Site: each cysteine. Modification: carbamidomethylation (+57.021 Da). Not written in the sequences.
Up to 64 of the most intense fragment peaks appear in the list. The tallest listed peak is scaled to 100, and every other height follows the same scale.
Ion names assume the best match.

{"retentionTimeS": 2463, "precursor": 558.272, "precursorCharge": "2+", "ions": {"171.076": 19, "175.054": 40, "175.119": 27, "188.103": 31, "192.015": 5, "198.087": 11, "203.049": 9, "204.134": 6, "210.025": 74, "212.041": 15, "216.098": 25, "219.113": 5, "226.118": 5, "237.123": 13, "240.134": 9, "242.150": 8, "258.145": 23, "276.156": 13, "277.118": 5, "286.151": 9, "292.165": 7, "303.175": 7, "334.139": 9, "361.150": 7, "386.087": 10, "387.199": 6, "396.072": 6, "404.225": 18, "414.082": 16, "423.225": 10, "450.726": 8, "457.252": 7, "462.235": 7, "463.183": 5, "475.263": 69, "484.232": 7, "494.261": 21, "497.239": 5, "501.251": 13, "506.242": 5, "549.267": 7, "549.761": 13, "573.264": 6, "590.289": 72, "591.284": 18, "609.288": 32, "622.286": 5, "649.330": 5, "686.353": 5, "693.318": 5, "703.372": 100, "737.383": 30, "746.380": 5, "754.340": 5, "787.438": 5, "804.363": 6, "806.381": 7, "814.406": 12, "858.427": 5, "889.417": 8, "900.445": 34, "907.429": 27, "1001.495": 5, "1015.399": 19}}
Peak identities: a2 at 188.10, b2-H2O at 198.09, b2 at 216.10, y2-H2O at 258.15, y2 at 276.16, DAF internal at 334.14, b3-H2O at 361.15, y3 at 423.23, y7²⁺ at 450.73, KDAF internal at 462.24, DAFE internal at 463.18, y4 at 494.26, y8²⁺ at 501.25, prec-H2O²⁺ at 549.27, prec-NH3²⁺ at 549.76, y5 at 609.29, b5 at 622.29, b6 at 693.32, y6 at 737.38, y7 at 900.45, y8 at 1001.50
Candidate sequences:
1. NTYKDAFEK | 99%
PTMs: none
Explained intensity: 30%
Bond coverage: 7 of 8

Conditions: The study's record names Alteromonas macleodii and Ruegeria pomeroyi DSS-3. Recorded for this sample: strain: DSS-3; material: cells; medium: glucose + acetate. The digesting enzyme was trypsin. The instrument used was Orbitrap Fusion.